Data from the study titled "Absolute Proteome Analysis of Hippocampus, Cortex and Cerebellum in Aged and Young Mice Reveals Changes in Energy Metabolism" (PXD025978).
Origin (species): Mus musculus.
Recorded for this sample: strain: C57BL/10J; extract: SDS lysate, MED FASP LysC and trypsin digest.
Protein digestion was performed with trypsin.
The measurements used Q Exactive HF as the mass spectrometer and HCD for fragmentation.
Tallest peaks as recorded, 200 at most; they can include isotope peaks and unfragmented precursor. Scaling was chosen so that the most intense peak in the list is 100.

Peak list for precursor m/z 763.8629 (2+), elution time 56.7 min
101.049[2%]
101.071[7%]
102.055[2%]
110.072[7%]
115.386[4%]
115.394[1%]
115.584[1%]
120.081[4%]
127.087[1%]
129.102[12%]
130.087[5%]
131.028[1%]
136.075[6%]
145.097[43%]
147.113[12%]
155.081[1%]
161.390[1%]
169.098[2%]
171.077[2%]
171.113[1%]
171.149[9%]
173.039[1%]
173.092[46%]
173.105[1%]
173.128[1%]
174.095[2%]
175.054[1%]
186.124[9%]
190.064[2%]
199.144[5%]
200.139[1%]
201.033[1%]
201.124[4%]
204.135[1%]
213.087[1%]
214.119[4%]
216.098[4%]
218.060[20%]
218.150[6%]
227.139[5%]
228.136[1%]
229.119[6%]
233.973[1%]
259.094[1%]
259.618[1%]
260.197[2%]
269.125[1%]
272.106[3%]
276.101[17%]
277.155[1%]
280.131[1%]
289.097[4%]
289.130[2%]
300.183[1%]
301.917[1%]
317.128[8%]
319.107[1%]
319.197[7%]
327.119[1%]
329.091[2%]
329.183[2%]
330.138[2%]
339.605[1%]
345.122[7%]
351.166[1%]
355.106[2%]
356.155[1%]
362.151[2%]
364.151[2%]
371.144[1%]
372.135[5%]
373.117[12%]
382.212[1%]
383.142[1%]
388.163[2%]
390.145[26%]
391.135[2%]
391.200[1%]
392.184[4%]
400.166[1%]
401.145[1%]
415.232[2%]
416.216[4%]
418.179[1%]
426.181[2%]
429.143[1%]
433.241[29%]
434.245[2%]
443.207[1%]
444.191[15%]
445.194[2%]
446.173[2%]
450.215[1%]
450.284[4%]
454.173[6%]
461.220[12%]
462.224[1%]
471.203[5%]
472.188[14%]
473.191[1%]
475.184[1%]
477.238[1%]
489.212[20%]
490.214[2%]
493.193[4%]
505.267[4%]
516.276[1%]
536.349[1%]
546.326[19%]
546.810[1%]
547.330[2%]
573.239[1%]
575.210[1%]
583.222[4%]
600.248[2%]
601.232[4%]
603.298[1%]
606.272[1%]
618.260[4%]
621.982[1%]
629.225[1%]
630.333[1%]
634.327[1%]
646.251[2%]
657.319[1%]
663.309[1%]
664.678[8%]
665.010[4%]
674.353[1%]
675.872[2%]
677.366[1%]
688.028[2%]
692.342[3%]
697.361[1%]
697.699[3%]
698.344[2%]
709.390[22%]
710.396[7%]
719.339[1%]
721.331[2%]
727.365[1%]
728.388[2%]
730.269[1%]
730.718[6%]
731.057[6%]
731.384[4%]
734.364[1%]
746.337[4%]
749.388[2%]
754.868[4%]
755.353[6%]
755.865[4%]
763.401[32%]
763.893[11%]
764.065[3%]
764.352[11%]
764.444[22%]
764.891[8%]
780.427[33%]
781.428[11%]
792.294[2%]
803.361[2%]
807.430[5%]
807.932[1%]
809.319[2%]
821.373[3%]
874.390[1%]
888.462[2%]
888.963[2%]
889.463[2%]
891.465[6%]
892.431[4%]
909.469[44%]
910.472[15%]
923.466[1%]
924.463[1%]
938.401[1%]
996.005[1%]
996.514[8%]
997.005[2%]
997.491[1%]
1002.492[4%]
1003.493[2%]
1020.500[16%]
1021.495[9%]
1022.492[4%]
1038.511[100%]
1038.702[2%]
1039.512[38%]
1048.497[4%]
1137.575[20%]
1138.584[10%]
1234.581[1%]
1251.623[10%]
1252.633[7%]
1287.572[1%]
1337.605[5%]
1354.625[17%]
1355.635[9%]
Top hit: TACNVEEAYINTAK, 0.99
Modifications: none
Molecular formula: C64H103N17O24S
Calculated mass: 1525.7083 Da
Precursor mass error: +2.0 ppm
Explained intensity: 69%
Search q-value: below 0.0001
Measured neutral mass: 1525.711 Da
Residues whose order the peaks leave open: T1-A2
Peak annotations: immonium E = 102.055 | y1-H2O = 129.102 | y1-NH3 = 130.087 | immonium Y = 136.075 | a2 = 145.097 | y1 = 147.113 | b2-H2O = 155.081 | b2 = 173.092 | b2 13C = 174.095 | AC internal = 175.054 | NV-CO internal = 186.124 | CN-CO internal = 190.064 | y2-H2O = 200.139 | y2-NH3 = 201.124 | NV internal = 214.119 | NT internal = 216.098 | CN internal = 218.060 | y2 = 218.150 | IN internal = 228.136 | VE internal = 229.119 | EE internal = 259.094 | b3 = 276.101 | YI internal = 277.155 | ACN internal = 289.097 | CNV internal = 317.128 | y3 = 319.197 | INT internal = 329.183 | a4 = 362.151 | EAY internal = 364.151 | b4-H2O = 372.135 | b4-NH3 = 373.117 | ACNV internal = 388.163 | b4 = 390.145 | YIN internal = 391.200 | y4-H2O = 415.232 | y4-NH3 = 416.216 | y4 = 433.241 | y4 13C = 434.245 | CNVE internal = 446.173 | a5 = 461.220 | a5 13C = 462.224 | b5-H2O = 471.203 | b5-NH3 = 472.188 | b5-NH3 13C = 473.191 | EAYI internal = 477.238 | b5 = 489.212 | b5 13C = 490.214 | EEAY internal = 493.193 | y5 = 546.326 | y5 13C = 547.330 | b6-H2O = 600.248 | b6-NH3 = 601.232 | b6 = 618.260 | y6 = 709.390 | y6 13C = 710.396 | b7-NH3 = 730.269 | p-NH3++ = 755.353 | y7 = 780.427 | y7 13C = 781.428 | y8-H2O = 891.465 | y8 = 909.469 | y8 13C = 910.472 | y9-H2O = 1020.500 | y9-H2O 13C = 1021.495 | y9-H2O 13C2 = 1022.492 | y9 = 1038.511 | y9 13C = 1039.512 | y10 = 1137.575 | y10 13C = 1138.584 | y11 = 1251.623 | y11 13C = 1252.633 | y12-NH3 = 1337.605 | y12 = 1354.625 | y12 13C = 1355.635